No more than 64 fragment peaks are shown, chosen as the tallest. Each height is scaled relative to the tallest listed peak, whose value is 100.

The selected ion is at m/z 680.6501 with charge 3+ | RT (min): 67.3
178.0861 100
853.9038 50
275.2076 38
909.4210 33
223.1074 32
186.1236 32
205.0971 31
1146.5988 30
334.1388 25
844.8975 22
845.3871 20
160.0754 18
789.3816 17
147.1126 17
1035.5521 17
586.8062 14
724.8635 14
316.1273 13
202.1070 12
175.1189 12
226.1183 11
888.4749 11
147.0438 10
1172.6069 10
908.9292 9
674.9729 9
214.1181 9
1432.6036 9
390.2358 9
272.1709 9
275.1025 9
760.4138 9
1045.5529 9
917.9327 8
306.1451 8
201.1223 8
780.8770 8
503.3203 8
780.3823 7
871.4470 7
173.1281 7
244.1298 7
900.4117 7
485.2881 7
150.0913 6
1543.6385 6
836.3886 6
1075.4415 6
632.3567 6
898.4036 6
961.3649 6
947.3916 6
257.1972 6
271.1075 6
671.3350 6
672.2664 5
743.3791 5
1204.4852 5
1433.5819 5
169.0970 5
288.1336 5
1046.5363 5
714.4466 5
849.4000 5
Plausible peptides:
#1 (ac)-YQEEFEHFQQELDKK - 80%
Fragment matches: 147.1126 (y1) | 178.0861 (a1) | 244.1298 (DK internal) | 257.1972 (y2-H2O) | 275.2076 (y2) | 306.1451 (a2) | 316.1273 (b2-H2O) | 334.1388 (b2) | 390.2358 (y3) | 503.3203 (y4) | 586.8062 (y9 2+) | 632.3567 (y5) | 674.9729 (p-NH3 3+) | 724.8635 (y11 2+) | 760.4138 (y6) | 780.3823 (y12-H2O 2+) | 780.8770 (y12-NH3 2+) | 789.3816 (y12 2+) | 844.8975 (y13-H2O 2+) | 845.3871 (y13-NH3 2+) | 853.9038 (y13 2+) | 871.4470 (y7-NH3) | 888.4749 (y7) | 908.9292 (y14-H2O 2+) | 909.4210 (y14-NH3 2+) | 917.9327 (y14 2+) | 1035.5521 (y8) | 1172.6069 (y9)

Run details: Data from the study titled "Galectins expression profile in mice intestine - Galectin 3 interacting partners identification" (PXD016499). Material from Mus musculus was analysed. The study asks whether glycolipid- and galectin-driven (GL-Lect) endocytosis operates in mouse intestinal enterocytes. Galectins in jejunum enterocyte lysates were enriched with lactose beads and identified by MS. His-tagged galectin-3 bound to jejunum (versus PBS alone) was pulled down with Ni-NTA to identify its binding partners. Experimental condition: strain: C57BL/6; material: jejunum enterocytes. The proteins were cleaved with trypsin. Fragmentation type: HCD.